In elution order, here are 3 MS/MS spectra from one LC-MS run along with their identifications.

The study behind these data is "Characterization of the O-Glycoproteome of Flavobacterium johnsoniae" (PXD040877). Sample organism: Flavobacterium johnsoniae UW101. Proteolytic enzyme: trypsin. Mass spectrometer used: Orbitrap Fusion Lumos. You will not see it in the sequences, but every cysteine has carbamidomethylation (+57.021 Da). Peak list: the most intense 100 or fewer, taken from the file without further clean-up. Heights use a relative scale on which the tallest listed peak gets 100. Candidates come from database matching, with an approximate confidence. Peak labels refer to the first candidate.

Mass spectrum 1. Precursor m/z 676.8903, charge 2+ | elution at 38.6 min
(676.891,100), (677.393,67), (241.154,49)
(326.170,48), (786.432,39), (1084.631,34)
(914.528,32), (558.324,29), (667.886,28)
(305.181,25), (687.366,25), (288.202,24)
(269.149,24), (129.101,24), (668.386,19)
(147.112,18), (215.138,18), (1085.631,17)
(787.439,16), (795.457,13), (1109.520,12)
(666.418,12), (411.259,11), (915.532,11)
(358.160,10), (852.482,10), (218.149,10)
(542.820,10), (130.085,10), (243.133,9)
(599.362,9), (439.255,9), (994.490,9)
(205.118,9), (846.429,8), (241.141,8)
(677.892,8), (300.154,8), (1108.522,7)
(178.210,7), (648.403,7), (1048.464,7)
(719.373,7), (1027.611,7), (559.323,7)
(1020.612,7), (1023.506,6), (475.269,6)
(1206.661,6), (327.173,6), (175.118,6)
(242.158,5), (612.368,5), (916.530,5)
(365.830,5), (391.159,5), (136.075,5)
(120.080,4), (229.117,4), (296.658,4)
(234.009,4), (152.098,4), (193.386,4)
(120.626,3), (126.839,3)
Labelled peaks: y1 +K = 147.112, y2 +A = 218.149, y3 +S = 305.181, y6 +GPV = 558.324, y7 +E = 687.366, y8 +V = 786.432, y9 +K = 914.528, y10 +L = 1027.611, y11 +G = 1084.631, y11++ = 542.820, y12++ +L = 599.362, b2 +(+26.02)-EL = 269.149, b3 +G = 326.170, b4 +L = 439.255, b6 +KV = 666.418, b7 +E = 795.457, b8 +G = 852.482, b9++ +P = 475.269, b12 +VSA = 1206.661, y1-H2O = 129.101, y1-NH3 = 130.085, b6-H2O = 648.403, a2 = 241.154, a4 = 411.259, parent-H2O++ = 667.886, parent++ = 676.891, internal-VE = 229.117, a2 M+1 = 242.158, b3 M+1 = 327.173, y6 M+1 = 559.323, parent-H2O++ M+1 = 668.386, parent++ M+1 = 677.393, parent++ M+2 = 677.892, y8 M+1 = 787.439, y9 M+1 = 915.532, y9 M+2 = 916.530, y11 M+1 = 1085.631
Proposed peptide: (+26.02)-ELGLKVEGPVSAK, fairly confident
Residues the ladder does not order: none

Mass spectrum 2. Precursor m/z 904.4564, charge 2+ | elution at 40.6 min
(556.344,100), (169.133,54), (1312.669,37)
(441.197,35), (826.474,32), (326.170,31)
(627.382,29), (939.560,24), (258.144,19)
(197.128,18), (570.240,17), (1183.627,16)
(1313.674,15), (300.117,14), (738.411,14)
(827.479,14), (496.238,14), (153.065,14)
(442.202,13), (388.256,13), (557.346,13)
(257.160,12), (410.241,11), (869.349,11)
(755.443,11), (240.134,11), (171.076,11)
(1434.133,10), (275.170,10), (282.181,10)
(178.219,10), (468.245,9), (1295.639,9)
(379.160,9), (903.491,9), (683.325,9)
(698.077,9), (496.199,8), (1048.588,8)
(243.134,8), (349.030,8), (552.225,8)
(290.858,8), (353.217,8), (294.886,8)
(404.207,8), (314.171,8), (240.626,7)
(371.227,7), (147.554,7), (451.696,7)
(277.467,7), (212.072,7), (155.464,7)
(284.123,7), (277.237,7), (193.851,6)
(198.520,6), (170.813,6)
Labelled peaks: y2 +QK = 275.170, y3 +L = 388.256, y5 +PA = 556.344, y6 +A = 627.382, y7 +Q = 755.443, y8 +A = 826.474, y9 +L = 939.560, y11 +DE = 1183.627, y12 +E = 1312.669, b2 +(+42.01)-AG = 171.076, b3 +E = 300.117, b5 +PV = 496.238, b8 +EDE = 869.349, y2-H2O = 257.160, y2-NH3 = 258.144, y3-NH3 = 371.227, y7-NH3 = 738.411, y12-NH3 = 1295.639, b2-H2O = 153.065, b4-H2O = 379.160, a5 = 468.245, internal-PV-CO = 169.133, internal-PV = 197.128, internal-APA = 240.134, internal-EL = 243.134, internal-PAL = 282.181, internal-GEP = 284.123, internal-ELA = 314.171, internal-EPV = 326.170, internal-APAL = 353.217, internal-PALQ = 410.241, internal-PVED = 441.197, internal-PVEDE = 570.240, internal-PVEDEL = 683.325, internal-PVED M+1 = 442.202, y5 M+1 = 557.346, y8 M+1 = 827.479, y12 M+1 = 1313.674
Proposed peptide: (+42.01)-AGEPVEDELAQAPALQK, fairly confident
Residues the ladder does not order: A1-G2, P4-V5, D7-E8, P13-A14, Q16-K17

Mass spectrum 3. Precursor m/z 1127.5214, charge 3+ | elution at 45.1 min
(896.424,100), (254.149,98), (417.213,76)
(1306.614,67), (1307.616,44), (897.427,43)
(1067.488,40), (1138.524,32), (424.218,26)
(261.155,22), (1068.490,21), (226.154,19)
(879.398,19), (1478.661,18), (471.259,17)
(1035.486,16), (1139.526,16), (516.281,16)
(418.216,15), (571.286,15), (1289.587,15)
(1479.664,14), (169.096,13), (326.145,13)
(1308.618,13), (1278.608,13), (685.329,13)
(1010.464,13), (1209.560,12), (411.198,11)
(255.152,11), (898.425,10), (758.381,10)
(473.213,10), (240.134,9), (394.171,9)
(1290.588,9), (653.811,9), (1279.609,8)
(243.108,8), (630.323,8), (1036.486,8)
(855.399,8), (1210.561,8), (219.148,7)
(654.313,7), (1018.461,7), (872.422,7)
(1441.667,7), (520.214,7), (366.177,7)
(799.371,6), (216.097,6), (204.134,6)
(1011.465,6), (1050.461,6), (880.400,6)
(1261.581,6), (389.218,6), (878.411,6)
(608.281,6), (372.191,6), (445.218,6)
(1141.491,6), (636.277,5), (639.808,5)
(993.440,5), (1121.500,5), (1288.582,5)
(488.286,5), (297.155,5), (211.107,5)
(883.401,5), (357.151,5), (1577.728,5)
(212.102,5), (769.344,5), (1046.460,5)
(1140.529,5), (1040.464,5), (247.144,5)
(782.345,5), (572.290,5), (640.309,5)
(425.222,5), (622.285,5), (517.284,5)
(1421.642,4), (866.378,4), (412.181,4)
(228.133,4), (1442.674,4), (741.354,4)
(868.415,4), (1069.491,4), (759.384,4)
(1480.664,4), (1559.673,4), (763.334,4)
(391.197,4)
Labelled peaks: y2 +GK = 204.134, y3 +G = 261.155, y4 +Y = 424.218, y5 +F = 571.286, y6 +N = 685.329, y7 +N = 799.371, y8 +P = 896.424, y9 +N = 1010.464, y10 +G = 1067.488, y11 +A = 1138.524, y12 +A = 1209.560, y13 +P = 1306.614, y13++ = 653.811, y14 +D = 1421.642, y15 +G = 1478.661, y16 +V = 1577.728, b2 +(+26.02)-LN = 254.149, b3 +Y = 417.213, b4 +V = 516.281, b5 +N = 630.323, b6 +Q = 758.381, b7 +N = 872.422, b8 +Y = 1035.486, b10 +KD = 1278.608, b10++ = 639.808, b11 +Y = 1441.667, y7-NH3 = 782.345, y8-NH3 = 879.398, y9-NH3 = 993.440, y10-NH3 = 1050.461, y13-NH3 = 1289.587, b6-NH3 = 741.354, b7-NH3 = 855.399, b8-NH3 = 1018.461, b10-NH3 = 1261.581, a2 = 226.154, a3 = 389.218, a4 = 488.286, internal-PA = 169.096, internal-NP = 212.102, internal-SQ = 216.097, internal-FV-CO = 219.148, internal-PAA = 240.134, internal-NQ = 243.108, internal-FV = 247.144, internal-PAAG = 297.155, internal-NPN = 326.145, internal-NQN = 357.151, internal-PAAGN = 411.198, internal-PNNF = 473.213, internal-NQNY = 520.214, internal-PNNFY = 636.277, b2 M+1 = 255.152, b3 M+1 = 418.216, y4 M+1 = 425.222, b4 M+1 = 517.284, y5 M+1 = 572.290, b10++ M+1 = 640.309, y13++ M+1 = 654.313, b6 M+1 = 759.384, y8-NH3 M+1 = 880.400, y8 M+1 = 897.427, y8 M+2 = 898.425, y9 M+1 = 1011.465, b8 M+1 = 1036.486, y10 M+1 = 1068.490, y10 M+2 = 1069.491, y11 M+1 = 1139.526, y11 M+2 = 1140.529, y12 M+1 = 1210.561, b10 M+1 = 1279.609, y13-NH3 M+1 = 1290.588, y13 M+1 = 1307.616, y13 M+2 = 1308.618, b11 M+1 = 1442.674, y15 M+1 = 1479.664, y15 M+2 = 1480.664
Proposed peptide: (+26.02)-LNYVNQNYKDYSQFVGDPAAGNPNNFYGGK, fairly confident
Residues the ladder does not order: L1-N2, K9-D10, S12-F14, G29-K30